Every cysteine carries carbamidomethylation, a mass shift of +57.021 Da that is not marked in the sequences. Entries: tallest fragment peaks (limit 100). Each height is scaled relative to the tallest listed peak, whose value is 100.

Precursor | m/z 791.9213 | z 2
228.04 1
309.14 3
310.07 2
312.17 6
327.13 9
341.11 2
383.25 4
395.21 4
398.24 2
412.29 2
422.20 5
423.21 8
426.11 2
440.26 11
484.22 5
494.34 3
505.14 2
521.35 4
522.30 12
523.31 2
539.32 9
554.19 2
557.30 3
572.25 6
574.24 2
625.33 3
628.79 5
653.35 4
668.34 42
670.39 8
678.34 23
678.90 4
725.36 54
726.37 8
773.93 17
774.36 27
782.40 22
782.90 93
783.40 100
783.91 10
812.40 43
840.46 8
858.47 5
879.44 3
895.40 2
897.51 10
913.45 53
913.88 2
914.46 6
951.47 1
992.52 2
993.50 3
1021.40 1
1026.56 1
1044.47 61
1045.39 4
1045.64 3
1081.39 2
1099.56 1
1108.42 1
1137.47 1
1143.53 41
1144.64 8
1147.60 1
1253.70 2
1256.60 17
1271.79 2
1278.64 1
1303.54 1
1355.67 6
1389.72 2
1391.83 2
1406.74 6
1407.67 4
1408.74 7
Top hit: QVVIVMTSGPSTAHR (high)
Molecular formula: C67H115N21O21S
Monoisotopic mass: 1581.8297 Da
Error: -1.1 ppm
Cleavages seen: 12 of 14
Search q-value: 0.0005
Source protein: Sulfur reduction protein DsrE (BAE27_03035, A0A1E7YPU0)
Protein positions: 13-27
Taxon: Acidithiobacillus caldus
Measured neutral mass: 1581.828 Da
Order not fixed by the main ion series: Q1-V2, P10-S11
Matched peaks: b3-H2O 309.14, y2 312.17, b3 327.13, y3 383.25, b4-H2O 422.20, b4-NH3 423.21, b4 440.26, y4 484.22, b5-H2O 521.35, b5-NH3 522.30, b5-NH3 iso1 523.31, b5 539.32, y5-NH3 554.19, y11++ 572.25, y12++ 628.79, b6-NH3 653.35, y6 668.34, b6 670.39, y13++ 678.34, y7 725.36, y7 iso1 726.37, p-H2O++ 782.90, y8 812.40, b8-H2O 840.46, b8 858.47, y9-H2O 895.40, b9-H2O 897.51, y9 913.45, y10 1044.47, y10 iso1 1045.39, b11 1099.56, y11 1143.53, y11 iso1 1144.64, b13-H2O 1253.70, y12 1256.60, y13 1355.67, b14 1408.74

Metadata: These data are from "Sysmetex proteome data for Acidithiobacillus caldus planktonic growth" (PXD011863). This sample is of Acidithiobacillus caldus origin. Recorded for this sample: material: planktonic cells. Proteins were proteolysed with trypsin. Recorded on LTQ Orbitrap Elite. MS2 resolution: low (0.5 m/z tolerance).